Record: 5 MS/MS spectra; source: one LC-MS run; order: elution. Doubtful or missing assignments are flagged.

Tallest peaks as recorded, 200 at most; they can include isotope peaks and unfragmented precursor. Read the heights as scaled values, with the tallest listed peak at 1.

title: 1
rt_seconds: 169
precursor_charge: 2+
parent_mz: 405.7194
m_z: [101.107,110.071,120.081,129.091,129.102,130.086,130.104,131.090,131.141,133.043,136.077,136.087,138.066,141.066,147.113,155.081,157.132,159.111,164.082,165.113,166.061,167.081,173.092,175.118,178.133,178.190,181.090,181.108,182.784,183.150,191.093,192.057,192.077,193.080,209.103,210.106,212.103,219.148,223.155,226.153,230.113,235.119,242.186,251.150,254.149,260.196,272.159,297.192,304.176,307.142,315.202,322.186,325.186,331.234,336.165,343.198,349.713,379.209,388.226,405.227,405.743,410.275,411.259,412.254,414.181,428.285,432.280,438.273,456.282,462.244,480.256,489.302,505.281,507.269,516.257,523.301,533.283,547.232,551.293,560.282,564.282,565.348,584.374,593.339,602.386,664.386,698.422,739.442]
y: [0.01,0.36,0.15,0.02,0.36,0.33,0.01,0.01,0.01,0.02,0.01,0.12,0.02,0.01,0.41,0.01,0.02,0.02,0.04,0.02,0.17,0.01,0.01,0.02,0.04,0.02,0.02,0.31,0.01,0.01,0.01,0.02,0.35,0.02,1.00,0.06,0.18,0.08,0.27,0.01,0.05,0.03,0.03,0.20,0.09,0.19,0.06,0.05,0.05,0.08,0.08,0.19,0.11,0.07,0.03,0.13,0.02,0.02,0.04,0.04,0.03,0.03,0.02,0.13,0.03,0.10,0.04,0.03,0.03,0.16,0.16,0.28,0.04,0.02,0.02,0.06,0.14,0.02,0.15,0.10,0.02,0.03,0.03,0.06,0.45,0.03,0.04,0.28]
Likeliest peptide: not identified

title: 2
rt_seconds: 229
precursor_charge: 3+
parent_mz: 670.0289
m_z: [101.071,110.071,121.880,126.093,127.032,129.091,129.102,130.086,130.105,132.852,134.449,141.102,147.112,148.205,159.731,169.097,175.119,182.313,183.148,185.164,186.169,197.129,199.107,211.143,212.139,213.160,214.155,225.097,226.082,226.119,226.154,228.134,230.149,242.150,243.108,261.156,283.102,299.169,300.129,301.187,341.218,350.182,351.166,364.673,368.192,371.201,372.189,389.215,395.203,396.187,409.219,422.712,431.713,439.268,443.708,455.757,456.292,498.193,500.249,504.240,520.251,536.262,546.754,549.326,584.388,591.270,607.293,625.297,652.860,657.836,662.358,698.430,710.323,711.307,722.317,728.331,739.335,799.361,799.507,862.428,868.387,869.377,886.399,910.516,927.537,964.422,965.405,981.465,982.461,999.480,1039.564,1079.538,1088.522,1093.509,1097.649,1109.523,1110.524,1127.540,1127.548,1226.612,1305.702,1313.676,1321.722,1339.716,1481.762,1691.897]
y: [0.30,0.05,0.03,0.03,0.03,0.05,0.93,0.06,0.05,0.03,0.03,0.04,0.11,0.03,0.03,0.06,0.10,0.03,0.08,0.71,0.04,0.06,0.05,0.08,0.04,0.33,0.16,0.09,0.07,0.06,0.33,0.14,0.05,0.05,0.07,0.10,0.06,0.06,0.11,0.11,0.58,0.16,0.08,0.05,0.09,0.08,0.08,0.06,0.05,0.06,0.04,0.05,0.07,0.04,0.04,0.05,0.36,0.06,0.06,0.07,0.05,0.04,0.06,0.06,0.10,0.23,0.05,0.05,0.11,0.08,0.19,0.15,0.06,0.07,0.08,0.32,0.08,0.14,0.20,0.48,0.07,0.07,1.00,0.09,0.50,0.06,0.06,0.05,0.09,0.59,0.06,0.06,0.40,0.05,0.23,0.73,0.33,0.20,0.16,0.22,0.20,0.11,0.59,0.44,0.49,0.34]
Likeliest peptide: unidentified

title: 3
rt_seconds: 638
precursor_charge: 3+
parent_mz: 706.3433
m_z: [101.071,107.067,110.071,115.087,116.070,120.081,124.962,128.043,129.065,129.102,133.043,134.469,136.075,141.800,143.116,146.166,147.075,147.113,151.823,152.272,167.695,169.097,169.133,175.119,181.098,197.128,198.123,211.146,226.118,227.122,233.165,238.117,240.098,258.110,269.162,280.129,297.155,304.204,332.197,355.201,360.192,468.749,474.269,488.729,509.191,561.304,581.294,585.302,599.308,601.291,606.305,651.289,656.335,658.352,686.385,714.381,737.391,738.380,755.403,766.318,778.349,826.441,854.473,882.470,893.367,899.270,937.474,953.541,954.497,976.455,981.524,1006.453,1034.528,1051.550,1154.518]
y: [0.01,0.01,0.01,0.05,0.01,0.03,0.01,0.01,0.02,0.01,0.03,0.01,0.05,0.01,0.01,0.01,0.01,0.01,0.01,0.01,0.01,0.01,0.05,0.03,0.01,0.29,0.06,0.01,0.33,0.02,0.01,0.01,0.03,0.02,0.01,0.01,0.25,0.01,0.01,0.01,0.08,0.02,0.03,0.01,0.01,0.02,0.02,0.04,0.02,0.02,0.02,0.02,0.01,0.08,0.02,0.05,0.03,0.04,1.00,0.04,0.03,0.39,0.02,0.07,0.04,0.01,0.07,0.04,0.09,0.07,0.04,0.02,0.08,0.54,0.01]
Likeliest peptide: unassigned

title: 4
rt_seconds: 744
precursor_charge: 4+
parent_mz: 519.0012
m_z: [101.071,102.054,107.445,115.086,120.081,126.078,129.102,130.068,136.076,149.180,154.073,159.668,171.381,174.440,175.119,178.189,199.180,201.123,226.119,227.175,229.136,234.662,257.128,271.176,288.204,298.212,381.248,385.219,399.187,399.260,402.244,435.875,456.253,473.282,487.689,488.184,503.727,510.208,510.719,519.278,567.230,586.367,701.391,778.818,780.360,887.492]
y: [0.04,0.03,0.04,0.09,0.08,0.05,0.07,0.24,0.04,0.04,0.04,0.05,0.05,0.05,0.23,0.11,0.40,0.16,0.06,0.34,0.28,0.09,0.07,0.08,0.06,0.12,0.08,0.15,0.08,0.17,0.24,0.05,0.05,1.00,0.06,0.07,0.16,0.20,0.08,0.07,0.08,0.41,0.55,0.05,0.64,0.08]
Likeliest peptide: unidentified

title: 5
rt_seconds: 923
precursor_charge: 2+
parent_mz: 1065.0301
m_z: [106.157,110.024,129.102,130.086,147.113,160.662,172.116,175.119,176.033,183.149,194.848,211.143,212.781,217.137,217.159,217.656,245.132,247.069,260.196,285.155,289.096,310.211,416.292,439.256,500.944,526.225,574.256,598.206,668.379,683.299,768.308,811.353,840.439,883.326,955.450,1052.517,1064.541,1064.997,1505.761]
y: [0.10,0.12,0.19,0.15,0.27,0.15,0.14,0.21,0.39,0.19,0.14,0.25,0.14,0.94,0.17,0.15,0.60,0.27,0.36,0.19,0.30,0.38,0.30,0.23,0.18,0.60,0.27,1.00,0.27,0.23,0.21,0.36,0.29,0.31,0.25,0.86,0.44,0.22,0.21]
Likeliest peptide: unidentified

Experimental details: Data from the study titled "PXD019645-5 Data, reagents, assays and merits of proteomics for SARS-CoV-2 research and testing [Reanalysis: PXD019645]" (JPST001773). Deep-scale proteomes of cell line models used in SARS-CoV-2 research (Calu-3, Caco-2, ACE2-transfected A549, Vero E6) and proteome changes upon viral infection of Vero E6 cells, reanalysed here. Protease for the digest: trypsin. Instrument: Orbitrap Fusion Lumos.